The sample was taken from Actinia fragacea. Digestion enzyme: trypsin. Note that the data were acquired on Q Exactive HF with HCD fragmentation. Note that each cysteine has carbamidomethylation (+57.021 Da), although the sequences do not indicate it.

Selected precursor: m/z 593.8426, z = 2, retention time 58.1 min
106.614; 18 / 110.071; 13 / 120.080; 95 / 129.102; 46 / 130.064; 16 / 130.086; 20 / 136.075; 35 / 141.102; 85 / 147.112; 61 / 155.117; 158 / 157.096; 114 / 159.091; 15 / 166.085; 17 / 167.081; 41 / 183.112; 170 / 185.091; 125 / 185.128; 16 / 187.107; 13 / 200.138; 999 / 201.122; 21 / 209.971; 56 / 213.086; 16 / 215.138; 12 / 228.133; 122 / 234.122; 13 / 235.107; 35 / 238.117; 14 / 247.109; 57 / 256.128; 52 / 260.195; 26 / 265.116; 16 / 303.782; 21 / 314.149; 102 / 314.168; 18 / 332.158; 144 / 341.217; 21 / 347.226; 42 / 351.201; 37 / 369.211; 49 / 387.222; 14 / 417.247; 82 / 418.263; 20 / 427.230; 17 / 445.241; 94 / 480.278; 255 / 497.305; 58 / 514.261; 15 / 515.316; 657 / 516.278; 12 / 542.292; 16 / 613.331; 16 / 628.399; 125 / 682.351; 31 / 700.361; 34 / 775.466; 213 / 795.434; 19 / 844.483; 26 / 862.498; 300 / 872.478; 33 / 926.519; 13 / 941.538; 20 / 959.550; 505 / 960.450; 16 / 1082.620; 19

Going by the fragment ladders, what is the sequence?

Charge 2+ and m/z 593.8426 put the neutral mass of the precursor at 1185.671 Da.

y ions read from the C-terminal end; the starting point is water plus a proton (19.018):
y1 147.112: +128.094 = K
y2 260.195: +113.083 = L/I
y3 347.226: +87.031 = S
y4 418.263: +71.037 = A
y5 515.316: +97.053 = P
y6 628.399: +113.083 = L/I
y7 775.466: +147.067 = F
y8 862.498: +87.032 = S
y9 959.550: +97.052 = P
What remains between the final y ion and the whole peptide (MH+)? 227.13 = a gap, perhaps A + R, or L/I + N, or Q + V

Putting the steps together: [227.13 Da]PSFLPASLK. This is not a full sequence. Each L may be isoleucine.

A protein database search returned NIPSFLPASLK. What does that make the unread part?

NI weighs 227.127, for the gap of 227.13.
Its calculated mass is 1185.676 Da, and the precursor gives 1185.671.

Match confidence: firm, 99%
Labelled peaks:
a2	200.14
y5	515.32
y9	959.55
y8	862.50
y9++	480.28
y7	775.47
int. SL-H2O	183.11
int. PSF	332.16
y6	628.40
int. PS	185.09
b2	228.13
int. PS-CO	157.10
int. PSF-H2O	314.15
imm(F)	120.08
int. IPSF	445.24
y1	147.11
y5-H2O	497.31
int. PAS	256.13
int. LPAS	369.21
y1-H2O	129.10
y3	347.23
int. PS-H2O	167.08
int. SF	235.11
y2	260.20
y8-H2O	844.48
int. SL	201.12
y9-H2O	941.54
y1-NH3	130.09
y4	418.26
int. PSFLP	542.29
int. PSFLPA	613.33
int. PAS-H2O	238.12